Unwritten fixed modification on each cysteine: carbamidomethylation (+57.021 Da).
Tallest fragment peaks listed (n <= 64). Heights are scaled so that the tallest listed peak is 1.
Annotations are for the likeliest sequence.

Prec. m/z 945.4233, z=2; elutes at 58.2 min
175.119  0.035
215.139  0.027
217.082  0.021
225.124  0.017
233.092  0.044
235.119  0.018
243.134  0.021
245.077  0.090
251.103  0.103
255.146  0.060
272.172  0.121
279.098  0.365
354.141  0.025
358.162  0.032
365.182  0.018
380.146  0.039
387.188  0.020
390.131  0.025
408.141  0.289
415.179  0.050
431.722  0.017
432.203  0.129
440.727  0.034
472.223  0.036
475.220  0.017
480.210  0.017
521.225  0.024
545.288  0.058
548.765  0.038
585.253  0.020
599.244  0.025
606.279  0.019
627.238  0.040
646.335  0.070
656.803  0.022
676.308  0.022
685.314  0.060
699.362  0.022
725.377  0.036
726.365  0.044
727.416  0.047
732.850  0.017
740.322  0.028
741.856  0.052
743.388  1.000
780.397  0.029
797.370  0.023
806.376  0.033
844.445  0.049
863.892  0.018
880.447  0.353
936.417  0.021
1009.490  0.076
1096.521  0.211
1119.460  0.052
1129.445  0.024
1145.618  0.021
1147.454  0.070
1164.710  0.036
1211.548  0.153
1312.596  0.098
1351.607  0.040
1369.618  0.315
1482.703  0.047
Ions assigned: {"y1 +R": 175.119, "y2 +P": 272.172, "y3 +C": 432.203, "y4 +L": 545.288, "y5 +T": 646.335, "y6 +P": 743.388, "y7 +H": 880.447, "y8 +E": 1009.490, "y9 +S": 1096.521, "y9++": 548.765, "y10 +D": 1211.548, "y10++": 606.279, "y11 +T": 1312.596, "y11++": 656.803, "y12 +G": 1369.618, "y12++": 685.314, "y13 +L": 1482.703, "y13++": 741.856, "y14++ +E": 806.376, "y15++ +D": 863.892, "b2 +YD": 279.098, "b3 +E": 408.141, "b4 +L": 521.225, "b10": 1147.454, "y2-NH3": 255.146, "y3-NH3": 415.179, "y6-H2O": 725.377, "y6-NH3": 726.365, "y12-H2O": 1351.607, "y12-H2O++": 676.308, "y13-H2O++": 732.850, "y14-H2O++": 797.370, "b3-H2O": 390.131, "b10-H2O": 1129.445, "a2": 251.103, "a3": 380.146, "a10": 1119.460, "precursor-H2O++": 936.417, "internal TL": 215.139, "internal TD": 217.082, "internal EL-H2O": 225.124, "internal HP": 235.119, "internal EL": 243.134, "internal DE": 245.077, "internal SEH": 354.141, "internal DEL": 358.162, "internal LGTD": 387.188, "internal PTLC": 472.223}
Best match: YDELGTDSEHPTLCPR
Assignment confidence: 99%
Formula: C79H120N22O30S
Calculated mass: 1888.8261 Da
Error: +3.1 ppm
Matched intensity: 91%
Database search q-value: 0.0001
Protein: Isoleucine--tRNA ligase (ileS, Q8RH47)
Protein positions: 912-927

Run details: The analysed material came from Fusobacterium nucleatum subsp. nucleatum ATCC 23726. Experimental condition: strain: ATCC 23726; material: cells; genome: NZ_CP028109.1. Digestion enzyme: trypsin. Instrument used: Orbitrap Fusion. Fragmentation used: HCD.